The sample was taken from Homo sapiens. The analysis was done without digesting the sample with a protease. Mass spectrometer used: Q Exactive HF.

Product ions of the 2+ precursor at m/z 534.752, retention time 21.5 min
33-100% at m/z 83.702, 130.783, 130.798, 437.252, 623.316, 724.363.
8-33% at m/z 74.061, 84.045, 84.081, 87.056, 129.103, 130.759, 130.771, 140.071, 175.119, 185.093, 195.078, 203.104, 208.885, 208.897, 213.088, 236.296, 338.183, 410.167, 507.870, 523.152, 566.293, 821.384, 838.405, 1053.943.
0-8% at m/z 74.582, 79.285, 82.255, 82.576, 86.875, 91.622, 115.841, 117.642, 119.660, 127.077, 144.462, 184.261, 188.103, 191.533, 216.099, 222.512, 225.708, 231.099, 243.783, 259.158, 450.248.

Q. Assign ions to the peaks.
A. 175.119 y1 +R; 338.183 y2 +Y; 437.252 y3 +V; 566.293 y4 +E; 623.316 y5 +G; 724.363 y6 +T; 838.405 y7 +N; 231.099 b2 +ET; 821.384 y7-NH3; 213.088 b2-H2O; 203.104 a2; 74.061 imm T; 84.045 imm E-H2O; 87.056 imm N

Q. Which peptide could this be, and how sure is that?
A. {"ETNTGEVYR": 0.99}

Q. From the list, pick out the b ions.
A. b2.

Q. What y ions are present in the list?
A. y1, y2, y3, y4, y5, y6 and y7.